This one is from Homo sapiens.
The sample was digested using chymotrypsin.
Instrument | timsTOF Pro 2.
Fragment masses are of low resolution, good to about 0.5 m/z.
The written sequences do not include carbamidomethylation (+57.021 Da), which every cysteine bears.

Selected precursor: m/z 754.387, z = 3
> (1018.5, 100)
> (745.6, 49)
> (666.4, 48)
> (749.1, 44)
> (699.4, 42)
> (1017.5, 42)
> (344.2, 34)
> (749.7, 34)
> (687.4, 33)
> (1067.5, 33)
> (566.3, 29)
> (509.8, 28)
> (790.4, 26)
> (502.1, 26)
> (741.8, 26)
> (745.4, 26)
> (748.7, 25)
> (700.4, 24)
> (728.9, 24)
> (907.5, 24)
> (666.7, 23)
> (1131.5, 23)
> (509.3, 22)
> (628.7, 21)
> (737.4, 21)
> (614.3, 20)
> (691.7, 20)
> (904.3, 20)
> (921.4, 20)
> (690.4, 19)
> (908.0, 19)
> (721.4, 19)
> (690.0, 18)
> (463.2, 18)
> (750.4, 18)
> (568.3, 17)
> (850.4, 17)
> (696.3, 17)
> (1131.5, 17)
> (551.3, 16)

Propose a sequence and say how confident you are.
KGFDQTINLILDESHERVF
Match probability: 99%
Alternatives: none

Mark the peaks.
* 344.2 = y5^2+
* 509.3 = b9^2+
* 566.3 = y9^2+ or b10^2+
* 666.4 = b17^3+
* 687.4 = y5
* 699.4 = b18^3+
* 748.7 = p-H2O^3+
* 790.4 = b7
* 904.3 = b8
* 907.5 = y15^2+
* 921.4 = b16^2+
* 1017.5 = b9
* 1018.5 = y8
* 1067.5 = y18^2+
* 1131.5 = y9

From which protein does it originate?
U6 snRNA-associated Sm-like protein LSm8 (LSM8, O95777), residues 28 to 46.

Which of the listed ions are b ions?
b7, b8, b9, b16, b17 and b18.

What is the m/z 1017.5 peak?
m/z 1017.5 is assigned as b9, that is, the first 9 residues (KGFDQTINL), charge 1+.

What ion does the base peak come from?
Assignment for m/z 1018.5: y8, i.e. the last 8 residues (DESHERVF), charge 1+.